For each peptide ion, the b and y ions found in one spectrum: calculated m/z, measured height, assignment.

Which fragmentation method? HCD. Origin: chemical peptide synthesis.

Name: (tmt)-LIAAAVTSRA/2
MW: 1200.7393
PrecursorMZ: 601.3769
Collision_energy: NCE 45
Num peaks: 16
246.156 100 y2
333.188 100 y3
343.254 999 b1
434.236 80 y4
456.338 390 b2
527.375 460 b3
533.304 90 y5
556.853 40 b9++
598.413 819 b4
604.341 120 y6
669.450 689 b5
675.378 220 y7
746.416 190 y8
768.518 140 b6
859.500 180 y9
869.566 20 b7

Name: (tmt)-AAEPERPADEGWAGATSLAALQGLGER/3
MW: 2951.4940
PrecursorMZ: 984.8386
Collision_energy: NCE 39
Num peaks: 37
175.119 779 y1
301.207 460 b1
361.183 110 y3
372.244 330 b2
442.245 180 b6++
501.287 999 b3
531.289 300 y5
583.804 809 b9++
648.325 140 b10++
659.347 190 y6
676.836 190 b11++
727.382 210 b5
769.875 230 b12++
772.431 240 y7
805.394 190 b13++
833.905 310 b14++
843.468 340 y8
869.423 260 b15++
883.484 90 b6
914.505 350 y9
919.947 150 b16++
963.463 310 b17++
1020.005 70 b18++
1027.589 160 y10
1055.524 200 b19++
1091.042 110 b20++
1113.567 110 y22++
1114.621 350 y11
1166.600 160 b9
1215.669 260 y12
1226.614 220 y24++
1286.706 120 y13
1343.728 430 y14
1389.698 130 b26++
1414.765 290 y15
1657.866 200 y17
1786.908 320 y18

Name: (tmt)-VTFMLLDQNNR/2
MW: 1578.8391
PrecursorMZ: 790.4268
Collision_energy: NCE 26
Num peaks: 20
175.119 100 y1
289.162 20 y2
329.239 450 b1
403.205 20 y3
430.286 170 b2
531.263 999 y4
577.355 150 b3
646.290 110 y5
708.395 180 b4
759.374 110 y6
821.479 240 b5
872.458 130 y7
934.563 180 b6
1003.499 140 y8
1049.590 839 b7
1150.567 170 y9
1177.649 60 b8
1251.615 490 y10
1291.692 50 b9
1405.735 70 b10

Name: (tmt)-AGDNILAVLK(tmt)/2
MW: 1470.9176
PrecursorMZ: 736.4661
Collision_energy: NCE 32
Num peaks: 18
301.207 220 b1
358.229 70 b2
376.276 559 y1
473.256 999 b3
489.360 519 y2
587.299 270 b4
588.428 320 y3
659.465 430 y4
700.383 410 b5
772.549 440 y5
813.467 400 b6
884.504 509 b7
885.633 60 y6
983.572 490 b8
999.676 559 y7
1096.656 270 b9
1114.703 90 y8
1171.725 150 y9

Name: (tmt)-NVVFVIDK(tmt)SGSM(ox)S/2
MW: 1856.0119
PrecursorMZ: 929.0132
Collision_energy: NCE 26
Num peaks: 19
344.213 176 b1
443.282 764 b2
484.171 59 y5
542.350 999 b3
687.431 470 b8++
689.418 529 b4
730.948 529 b9++
759.458 235 b10++
788.487 646 b5
802.974 411 b11++
841.429 999 y6
876.492 529 b12++
901.571 411 b6
956.456 353 y7
1016.598 823 b7
1069.540 353 y8
1168.608 235 y9
1315.677 294 y10
1414.745 235 y11

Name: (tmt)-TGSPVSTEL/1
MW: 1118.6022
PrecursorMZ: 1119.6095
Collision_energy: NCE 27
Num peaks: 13
261.145 10 y2
331.218 240 b1
388.239 140 b2
449.224 30 y4
475.271 919 b3
572.324 30 b4
645.345 360 y6
671.393 999 b5
732.377 40 y7
758.425 500 b6
789.399 40 y8
859.472 450 b7
988.515 889 b8

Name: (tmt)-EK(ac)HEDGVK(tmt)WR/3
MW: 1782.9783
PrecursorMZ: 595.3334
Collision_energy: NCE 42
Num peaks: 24
175.119 559 y1
333.692 190 b3++
359.213 250 b1
361.198 80 y2
398.214 90 b4++
437.777 999 y5++
455.727 160 b5++
484.238 150 b6++
495.290 130 y6++
529.318 330 b2
533.772 20 b7++
559.811 40 y7++
628.341 110 y8++
666.377 160 b3
712.401 50 b8++
713.394 130 y9++
795.420 100 b4
805.441 100 b9++
874.546 170 y5
910.447 280 b5
967.468 30 b6
1066.537 60 b7
1118.616 60 y7
1255.674 40 y8

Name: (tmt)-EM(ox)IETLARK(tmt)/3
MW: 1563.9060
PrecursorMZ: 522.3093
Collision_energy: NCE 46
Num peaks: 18
266.692 40 y2++
302.211 70 y3++
358.753 400 y4++
359.213 859 b1
376.276 999 y1
409.276 490 y5++
473.798 110 y6++
506.248 290 b2
530.340 170 y7++
532.377 30 y2
603.414 50 y3
619.332 90 b3
716.498 30 y4
748.375 90 b4
817.546 70 y5
849.423 40 b5
946.588 100 y6
1059.672 30 y7

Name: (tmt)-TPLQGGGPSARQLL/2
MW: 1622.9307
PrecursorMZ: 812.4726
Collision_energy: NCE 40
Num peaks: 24
132.102 20 y1
245.186 20 y2
331.218 809 b1
529.346 50 y4
541.355 150 b3
600.383 40 y5
626.354 100 b11++
647.367 20 y13++
669.413 140 b4
690.383 40 b12++
726.435 80 b5
746.925 30 b13++
783.456 100 b6
784.468 110 y7
840.478 220 b7
841.489 120 y8
898.510 110 y9
937.530 30 b8
955.532 390 y10
1024.562 50 b9
1083.591 270 y11
1095.600 50 b10
1196.675 150 y12
1293.727 999 y13

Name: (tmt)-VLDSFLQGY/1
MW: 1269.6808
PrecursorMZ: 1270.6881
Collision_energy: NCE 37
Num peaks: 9
182.081 10 y1
329.239 430 b1
442.323 190 b2
557.350 999 b3
644.382 619 b4
791.450 480 b5
904.534 180 b6
1032.593 80 b7
1089.614 20 b8

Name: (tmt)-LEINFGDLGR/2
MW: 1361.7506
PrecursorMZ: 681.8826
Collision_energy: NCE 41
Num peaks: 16
175.119 350 y1
232.140 70 y2
343.254 240 b1
345.224 999 y3
460.251 30 y4
472.297 559 b2
517.273 30 y5
585.381 250 b3
664.341 80 y6
699.424 440 b4
778.384 120 y7
846.492 70 b5
891.468 270 y8
903.514 70 b6
1018.541 669 b7
1020.511 270 y9

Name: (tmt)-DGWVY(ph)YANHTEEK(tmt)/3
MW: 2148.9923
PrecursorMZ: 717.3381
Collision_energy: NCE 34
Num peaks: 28
345.197 460 b1
376.276 340 y1
402.219 90 b2
436.737 639 y5++
493.759 270 y6++
505.318 400 y2
529.277 100 y7++
588.298 200 b3
610.809 70 y8++
634.361 719 y3
687.366 370 b4
708.303 310 b9++
732.324 60 y9++
735.409 999 y4
758.827 110 b10++
781.858 30 y10++
823.348 60 b11++
872.468 120 y5
874.898 20 y11++
887.869 40 b12++
903.409 80 y12++
930.396 200 b5
986.510 70 y6
1057.548 30 y7
1093.459 100 b6
1164.496 130 b7
1220.611 20 y8
1278.539 170 b8

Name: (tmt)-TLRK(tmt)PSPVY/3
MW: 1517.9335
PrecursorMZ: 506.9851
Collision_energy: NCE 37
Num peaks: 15
182.081 999 y1
281.150 166 y2
300.705 222 b3++
331.218 389 b1
378.202 666 y3
444.302 333 b2
465.234 166 y4
479.334 389 b4++
538.327 166 y7++
562.287 166 y5
571.377 278 b6++
594.869 389 y8++
619.903 333 b7++
669.437 222 b8++
919.545 278 y6

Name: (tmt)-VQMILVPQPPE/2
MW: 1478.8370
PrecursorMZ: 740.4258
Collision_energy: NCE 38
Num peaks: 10
148.060 10 y1
245.113 579 y2
329.239 60 b1
342.166 999 y3
457.297 110 b2
588.338 230 b3
701.422 350 b4
814.506 460 b5
913.574 260 b6
1138.686 20 b8